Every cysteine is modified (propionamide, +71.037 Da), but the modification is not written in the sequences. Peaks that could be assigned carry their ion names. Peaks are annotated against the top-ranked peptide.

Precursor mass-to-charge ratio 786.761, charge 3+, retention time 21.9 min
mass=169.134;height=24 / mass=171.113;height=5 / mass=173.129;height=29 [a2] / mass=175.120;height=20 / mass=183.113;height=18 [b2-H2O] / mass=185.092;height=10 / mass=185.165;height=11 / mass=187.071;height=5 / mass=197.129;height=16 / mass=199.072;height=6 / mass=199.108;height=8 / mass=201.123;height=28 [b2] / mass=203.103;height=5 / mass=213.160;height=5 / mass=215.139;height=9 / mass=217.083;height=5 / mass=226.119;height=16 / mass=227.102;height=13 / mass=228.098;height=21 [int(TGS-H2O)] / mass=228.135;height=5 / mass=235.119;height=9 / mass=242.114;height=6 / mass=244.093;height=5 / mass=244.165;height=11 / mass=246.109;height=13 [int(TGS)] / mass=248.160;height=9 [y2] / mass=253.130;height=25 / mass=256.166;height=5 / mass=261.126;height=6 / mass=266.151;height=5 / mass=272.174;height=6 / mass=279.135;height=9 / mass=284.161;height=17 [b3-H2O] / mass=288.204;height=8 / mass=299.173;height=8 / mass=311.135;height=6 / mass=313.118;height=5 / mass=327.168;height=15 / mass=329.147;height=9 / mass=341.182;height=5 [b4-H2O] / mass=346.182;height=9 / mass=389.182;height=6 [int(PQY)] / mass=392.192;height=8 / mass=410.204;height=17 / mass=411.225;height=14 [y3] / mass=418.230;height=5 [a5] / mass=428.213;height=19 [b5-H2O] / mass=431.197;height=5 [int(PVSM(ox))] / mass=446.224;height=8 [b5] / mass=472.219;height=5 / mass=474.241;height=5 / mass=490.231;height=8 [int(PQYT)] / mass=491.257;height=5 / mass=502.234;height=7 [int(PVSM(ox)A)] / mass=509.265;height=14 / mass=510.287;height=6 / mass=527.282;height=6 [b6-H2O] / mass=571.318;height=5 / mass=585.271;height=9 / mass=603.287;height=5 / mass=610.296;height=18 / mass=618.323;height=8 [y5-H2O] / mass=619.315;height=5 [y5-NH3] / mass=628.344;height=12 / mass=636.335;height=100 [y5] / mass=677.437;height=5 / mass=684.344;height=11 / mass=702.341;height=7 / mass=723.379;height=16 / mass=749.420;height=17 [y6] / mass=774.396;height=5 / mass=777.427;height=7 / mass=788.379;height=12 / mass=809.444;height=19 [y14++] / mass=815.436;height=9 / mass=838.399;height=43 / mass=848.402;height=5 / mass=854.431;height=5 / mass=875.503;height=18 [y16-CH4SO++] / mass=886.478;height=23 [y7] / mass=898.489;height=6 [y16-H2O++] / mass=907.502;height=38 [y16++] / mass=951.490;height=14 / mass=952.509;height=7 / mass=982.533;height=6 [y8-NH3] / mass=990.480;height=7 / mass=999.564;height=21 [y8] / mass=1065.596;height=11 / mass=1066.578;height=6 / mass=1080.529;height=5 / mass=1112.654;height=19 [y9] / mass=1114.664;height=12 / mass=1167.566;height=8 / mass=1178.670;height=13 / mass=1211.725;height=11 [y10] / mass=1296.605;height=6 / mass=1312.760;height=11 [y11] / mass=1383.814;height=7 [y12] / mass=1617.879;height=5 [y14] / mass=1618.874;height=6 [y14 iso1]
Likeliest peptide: VTTGSVPVSM(ox)ATVIIHIPQYTK
Estimated confidence: very strong
Chemical formula: C106H176N26O32S
Protein: Integrin alpha-2 (ITGA2, P17301)
Further peaks fit a co-eluting peptide: KPGM(ox)FFNPEESELDLTYGNR, 3+, precursor 787.37. Ions: 175.120 -> y1; 346.182 -> y3; 610.296 -> y5; 723.379 -> y6; 951.490 -> y8; 1080.529 -> y9; 1167.566 -> y10; 1296.605 -> y11

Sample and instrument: Sample species: Homo sapiens. Recorded for this sample: material: cerebral thrombus; clinical group: acute ischemic stroke with large vessel occlusion; treatment: mechanical thrombectomy; extract: gel portion 130-40 kDa, in-gel tryptic digest. The peptides come from proteins digested with trypsin. MS2 spectra: HCD, acquired on Q Exactive.